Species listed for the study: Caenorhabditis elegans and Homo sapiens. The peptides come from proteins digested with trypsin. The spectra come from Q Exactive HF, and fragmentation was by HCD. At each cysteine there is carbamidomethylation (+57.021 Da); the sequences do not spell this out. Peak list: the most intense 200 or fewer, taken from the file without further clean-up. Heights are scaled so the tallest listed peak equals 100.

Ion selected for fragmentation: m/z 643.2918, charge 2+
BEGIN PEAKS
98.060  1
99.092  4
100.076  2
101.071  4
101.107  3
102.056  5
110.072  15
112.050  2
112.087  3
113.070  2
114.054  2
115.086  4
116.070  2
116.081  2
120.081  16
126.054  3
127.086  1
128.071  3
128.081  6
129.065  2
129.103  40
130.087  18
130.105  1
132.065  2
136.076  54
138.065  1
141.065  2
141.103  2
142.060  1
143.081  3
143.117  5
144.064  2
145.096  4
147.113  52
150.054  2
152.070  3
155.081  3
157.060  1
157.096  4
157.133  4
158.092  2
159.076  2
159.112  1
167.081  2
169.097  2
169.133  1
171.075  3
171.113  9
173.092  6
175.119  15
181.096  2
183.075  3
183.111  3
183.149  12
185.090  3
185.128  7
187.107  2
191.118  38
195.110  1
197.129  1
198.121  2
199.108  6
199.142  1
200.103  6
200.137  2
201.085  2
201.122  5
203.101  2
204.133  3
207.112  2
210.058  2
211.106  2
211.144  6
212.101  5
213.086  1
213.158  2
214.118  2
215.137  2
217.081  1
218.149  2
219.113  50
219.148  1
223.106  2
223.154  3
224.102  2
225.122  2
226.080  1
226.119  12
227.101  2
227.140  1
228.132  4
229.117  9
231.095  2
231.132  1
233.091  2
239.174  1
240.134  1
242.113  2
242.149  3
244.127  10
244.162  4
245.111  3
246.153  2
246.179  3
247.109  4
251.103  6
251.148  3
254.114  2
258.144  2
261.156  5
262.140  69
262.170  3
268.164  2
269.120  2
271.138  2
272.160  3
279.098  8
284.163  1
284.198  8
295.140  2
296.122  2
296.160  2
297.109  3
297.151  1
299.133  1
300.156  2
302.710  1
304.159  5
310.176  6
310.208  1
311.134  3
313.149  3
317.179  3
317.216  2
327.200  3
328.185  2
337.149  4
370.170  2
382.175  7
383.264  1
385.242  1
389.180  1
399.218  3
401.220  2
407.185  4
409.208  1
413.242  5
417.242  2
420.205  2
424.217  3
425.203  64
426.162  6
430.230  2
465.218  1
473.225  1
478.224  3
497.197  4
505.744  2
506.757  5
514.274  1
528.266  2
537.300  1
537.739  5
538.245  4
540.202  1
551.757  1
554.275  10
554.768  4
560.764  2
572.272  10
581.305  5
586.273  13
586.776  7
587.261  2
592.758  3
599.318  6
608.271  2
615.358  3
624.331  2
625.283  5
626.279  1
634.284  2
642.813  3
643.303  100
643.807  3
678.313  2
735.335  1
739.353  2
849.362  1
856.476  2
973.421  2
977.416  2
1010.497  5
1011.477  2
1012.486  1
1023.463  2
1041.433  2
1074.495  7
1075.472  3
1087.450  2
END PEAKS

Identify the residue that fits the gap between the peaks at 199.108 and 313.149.
The gap amounts to 114.041; the matching residue is asparagine (N) at residue mass 114.043.

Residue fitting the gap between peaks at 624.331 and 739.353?
The gap is 115.022, which matches aspartate (D), residue mass 115.027.

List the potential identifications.
TPNSM(+15.99)DSLNYK (very high, 98%)

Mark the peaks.
147.11: y1 | 310.18: y2 | 424.22: y3 | 537.30: y4 | 624.33: y5 | 739.35: y6 | 973.42: y8 | 592.76: y10++ | 199.11: b2 | 313.15: b3 | 129.10: y1-H2O | 130.09: y1-NH3 | 407.19: y3-NH3 | 304.16: y5-NH3++ | 560.76: y10-CH4SO++ | 181.10: b2-H2O | 295.14: b3-H2O | 296.12: b3-NH3 | 382.18: b4-H2O | 1075.47: b10-CH4SO | 171.11: a2 | 634.28: precursor-H2O++ | 299.13: internal PNS | 101.11: imm. K | 136.08: imm. Y | 130.11: y1-H2O M+1

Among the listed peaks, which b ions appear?
b2 and b3.

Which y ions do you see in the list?
y1, y2, y3, y4, y5, y6, y8 and y10.

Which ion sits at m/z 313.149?
The peak at m/z 313.149 belongs to b3, i.e. the first 3 residues (TPN), charge 1+.